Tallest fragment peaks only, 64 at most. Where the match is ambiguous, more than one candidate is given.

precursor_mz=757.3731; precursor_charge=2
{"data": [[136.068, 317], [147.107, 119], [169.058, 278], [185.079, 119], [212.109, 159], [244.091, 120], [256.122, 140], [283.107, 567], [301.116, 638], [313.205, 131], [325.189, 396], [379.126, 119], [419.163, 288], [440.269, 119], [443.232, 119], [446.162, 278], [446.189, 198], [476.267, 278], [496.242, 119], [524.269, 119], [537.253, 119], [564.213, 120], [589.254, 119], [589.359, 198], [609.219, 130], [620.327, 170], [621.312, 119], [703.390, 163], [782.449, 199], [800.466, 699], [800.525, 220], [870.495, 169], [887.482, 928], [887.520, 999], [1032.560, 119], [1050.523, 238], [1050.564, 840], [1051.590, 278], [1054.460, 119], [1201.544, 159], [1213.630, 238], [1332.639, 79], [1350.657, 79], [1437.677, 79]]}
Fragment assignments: 169.058 b2-H2O, 283.107 b3-H2O, 301.116 b3, 325.189 internal PNL, 446.162 b4-H2O, 476.267 y4, 589.359 y5, 609.219 b5-H2O, 703.390 y6, 782.449 y7-H2O, 800.466 y7, 887.482 y8, 1032.560 y9-H2O, 1050.564 y9, 1213.630 y10
Sequence: EGNYYSPNLETVK [secure, 99%]
Molecular formula: C67H100N16O24 | Error: +14.5 ppm | Intensity explained: 53% | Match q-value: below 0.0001 | Protein match: Dystonin (DST, Q03001) | Location: 3325-3337 | Protein's organism: Homo sapiens | Observed mass: 1512.732 Da | Residues whose order the peaks leave open: E1-N3, E10-K13

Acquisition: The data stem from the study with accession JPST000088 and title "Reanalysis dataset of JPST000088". The sample comes from Homo sapiens. Human dermal fibroblast proteome digested, analysed without prefractionation on a two-meter-long monolithic silica C18 capillary column coupled to a TripleTOF 5600; searched with ProteinPilot, X!Tandem and Comet at 1% FDR. Digested with trypsin. Instrument | TripleTOF 5600.